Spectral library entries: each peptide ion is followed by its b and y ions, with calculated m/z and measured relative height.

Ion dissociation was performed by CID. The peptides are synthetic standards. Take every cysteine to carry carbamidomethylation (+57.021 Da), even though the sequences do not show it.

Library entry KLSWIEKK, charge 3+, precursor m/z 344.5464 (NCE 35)
138.108	300	y2++
147.113	100	y1+
242.186	100	b2+
259.171	100	y4++
275.208	200	y2+
329.218	200	b3+
395.727	200	y6++
404.250	599	y3+
443.263	100	b7++
452.269	999	y7++
515.298	200	b4+
517.334	100	y4+

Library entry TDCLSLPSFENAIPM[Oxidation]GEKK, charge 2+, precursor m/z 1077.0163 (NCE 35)
377.113	15	b3+
461.272	45	y4+
577.229	60	b5+
690.313	75	b6+
705.360	731	y6+
732.364	45	y13++
788.906	45	y14++
818.444	60	y7+
832.422	89	y15++
874.398	30	b8+
889.481	60	y8+
968.979	358	y17++
1003.524	119	y9+
1021.466	45	b9+
1026.492	30	y18++
1132.567	75	y10+
1150.509	15	b10+
1264.551	30	b11+
1279.635	45	y11+
1335.589	75	b12+
1366.667	45	y12+
1448.673	194	b13+
1463.720	999	y13+
1576.804	75	y14+
1663.836	60	y15+

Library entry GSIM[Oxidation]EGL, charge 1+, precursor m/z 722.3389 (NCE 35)
258.145	50	b3+
318.166	30	y3+
405.180	589	b4+
465.201	639	y4+
534.223	999	b5+
578.285	230	y5+
591.244	719	b6+
665.317	40	y6+

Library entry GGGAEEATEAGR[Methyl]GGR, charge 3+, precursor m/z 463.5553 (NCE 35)
172.072	40	b3+
175.119	20	y1+
243.109	110	b4+
258.654	40	y5++
294.172	180	y6++
358.694	190	y7++
372.151	120	b5+
409.217	350	y8++
444.736	599	y9++
501.194	130	b6+
509.257	500	y10++
516.300	20	y5+
550.752	40	b12++
572.231	80	b7+
573.779	999	y11++
579.263	10	b13++
587.337	20	y6+
607.773	30	b14++
609.297	210	y12++
637.808	120	y13++
673.279	40	b8+
802.321	30	b9+

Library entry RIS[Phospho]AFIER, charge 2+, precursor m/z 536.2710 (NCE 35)
175.119	529	y1+
270.192	310	b2+
304.162	180	y2+
318.179	30	y5++
328.152	50	b5++
384.694	130	b6++
401.678	100	y6++
417.246	280	y3+
437.191	90	b3+
449.215	40	b7++
458.220	150	y7++
508.228	370	b4+
564.314	330	y4+
635.351	999	y5+
655.296	190	b5+
768.380	230	b6+
802.349	280	y6+
897.423	280	b7+
915.434	60	y7+

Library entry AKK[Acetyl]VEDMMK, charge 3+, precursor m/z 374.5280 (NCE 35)
147.113	130	y1+
185.626	30	b3++
200.139	40	b2+
205.101	10	y3++
235.160	130	b4++
262.614	100	y4++
278.153	210	y2+
299.682	450	b5++
327.135	80	y5++
357.195	420	b6++
370.245	50	b3+
409.194	330	y3+
422.715	80	b7++
461.722	100	y7++
469.313	260	b4+
488.236	50	b8++
524.221	999	y4+
525.770	230	y8++
598.356	70	b5+
653.263	519	y5+
713.383	30	b6+
844.423	60	b7+

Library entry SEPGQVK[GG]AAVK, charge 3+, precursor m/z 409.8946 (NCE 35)
217.082	110	b2+
388.255	10	y4+
506.301	999	y9++

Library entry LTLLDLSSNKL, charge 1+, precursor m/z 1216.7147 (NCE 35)
374.240	30	y3+
441.307	40	b4+
461.272	160	y4+
548.304	779	y5+
556.334	330	b5+
661.388	979	y6+
669.418	370	b6+
756.450	340	b7+
776.415	470	y7+
843.482	120	b8+
889.499	240	y8+
957.525	300	b9+
1002.583	360	y9+
1085.620	999	b10+
1103.631	519	y10+

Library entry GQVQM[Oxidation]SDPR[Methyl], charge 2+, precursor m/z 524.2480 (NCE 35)
186.087	70	b2+
189.135	40	y1+
285.156	50	b3+
286.187	999	y2+
382.174	50	y6++
401.214	30	y3+
413.214	20	b4+
431.708	40	y7++
488.246	80	y4+
560.250	30	b5+
635.282	40	y5+
647.282	20	b6+
762.309	320	b7+
763.340	909	y6+
862.409	30	y7+

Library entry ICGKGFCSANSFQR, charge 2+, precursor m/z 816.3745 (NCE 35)
274.122	80	b2+
303.178	30	y2+
331.143	40	b3+
450.246	60	y3+
459.238	70	b4+
516.260	50	b5+
537.278	220	y4+
651.321	290	y5+
663.328	150	b6+
679.817	619	y12++
722.358	130	y6+
729.319	10	b13++
759.832	609	y13++
809.390	250	y7+
823.359	20	b7+
910.391	30	b8+
969.421	390	y8+
981.428	60	b9+
1095.471	70	b10+
1116.489	210	y9+
1173.511	999	y10+
1182.503	30	b11+
1301.606	30	y11+
1329.571	20	b12+
1358.627	190	y12+
1457.630	40	b13+